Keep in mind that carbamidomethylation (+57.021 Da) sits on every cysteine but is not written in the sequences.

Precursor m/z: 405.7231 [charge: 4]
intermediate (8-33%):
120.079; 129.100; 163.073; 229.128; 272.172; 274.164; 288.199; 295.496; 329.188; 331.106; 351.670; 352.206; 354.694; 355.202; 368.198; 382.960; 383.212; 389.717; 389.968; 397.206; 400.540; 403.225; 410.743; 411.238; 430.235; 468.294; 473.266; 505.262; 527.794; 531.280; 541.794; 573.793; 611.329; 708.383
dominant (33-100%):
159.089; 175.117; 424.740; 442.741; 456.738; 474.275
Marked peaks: 175.117: y1 +R | 288.199: y2 +I | 474.275: y3 +W | 611.329: y4 +H | 708.383: y5 +P | 354.694: y5^2+ | 411.238: y6^2+ +I | 351.670: b5^2+ | 456.738: b7^2+ +PI | 505.262: b8^2+ +P | 573.793: b9^2+ +H | 229.128: y3-NH3^2+ | 368.198: b3-CH4SO | 389.717: prec-CH4SO^4+ | 159.089: immonium W | 389.968: prec-CH4SO^4+ M+1
Call: M[Oxidation]RQNRPIPHWIR (high, 99%)
Modifications: oxidation on M1 | Calculated mass: 1618.8627 Da | Backbone bonds with an ion: 7 of 11 | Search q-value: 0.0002 | Measured neutral mass: 1618.863 Da | Order not shown by the fragments: M1-R5

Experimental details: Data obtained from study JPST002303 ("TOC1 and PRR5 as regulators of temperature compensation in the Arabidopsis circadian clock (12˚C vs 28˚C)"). Organism: Arabidopsis thaliana. The sample was digested using trypsin. How were the spectra acquired? On Orbitrap Exploris 480, using HCD.